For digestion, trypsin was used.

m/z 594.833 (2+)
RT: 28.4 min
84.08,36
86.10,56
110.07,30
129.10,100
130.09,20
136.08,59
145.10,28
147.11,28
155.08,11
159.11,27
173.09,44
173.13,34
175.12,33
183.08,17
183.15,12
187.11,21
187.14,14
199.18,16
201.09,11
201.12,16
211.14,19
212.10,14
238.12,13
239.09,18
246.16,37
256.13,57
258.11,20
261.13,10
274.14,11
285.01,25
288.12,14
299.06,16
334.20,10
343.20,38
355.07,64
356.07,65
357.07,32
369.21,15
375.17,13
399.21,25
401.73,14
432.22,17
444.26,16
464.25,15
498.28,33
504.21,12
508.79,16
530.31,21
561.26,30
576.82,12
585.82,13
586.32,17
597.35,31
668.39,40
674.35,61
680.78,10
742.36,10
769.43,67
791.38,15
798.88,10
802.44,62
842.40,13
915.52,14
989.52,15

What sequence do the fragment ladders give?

Converting the precursor at m/z 594.833 (2+) to neutral mass gives 1187.651 Da.

From a start of water plus a proton (19.018), the y ions read from the C-terminal end:
y1 175.12: +156.10 = R
y2 246.16: +71.04 = A
y(n) 432.22: +186.06 = a gap that fits W, or A + D, or E + G (order open)
y(n) 561.26: +129.04 = E
y(n) 674.35: +113.09 = L/I
y(n) 802.44: +128.09 = K
y(n) 915.52: +113.08 = L/I
Step from the last y ion to MH+: 273.14 = an open gap

b ions in order from the N-terminus, measured from a proton (1.007):
b2 173.09: +172.08 = a gap that fits A + T (order open)
b3 274.14: +101.05 = T

Result: [gap 172.08]TLKLE[gap 186.06]AR, incomplete where a mass is shown. L = Leu or Ile.

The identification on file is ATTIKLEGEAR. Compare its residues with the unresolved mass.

172.08: AT, 172.085 by calculation
186.06: GE, 186.064 by calculation
The whole peptide comes to 1187.651 Da, against 1187.651 measured.

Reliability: firm, 99%
Assignments:
* 84.08 = imm K-NH3
* 86.10 = imm L/I
* 145.10 = a2
* 155.08 = b2-H2O
* 173.09 = b2
* 175.12 = y1
* 246.16 = y2
* 256.13 = b3-H2O
* 274.14 = b3
* 369.21 = b4-H2O
* 401.73 = y7^2+
* 432.22 = y4
* 508.79 = y9^2+
* 561.26 = y5
* 585.82 = parent-H2O^2+
* 586.32 = parent-NH3^2+
* 674.35 = y6
* 802.44 = y7
* 915.52 = y8
Probable co-eluting peptide: EAGYTAVVSHR (2+, m/z 595.30): b2 201.09, b3 258.11, y3 399.21, y4 498.28, y6 668.39, y7 769.43, y9 989.52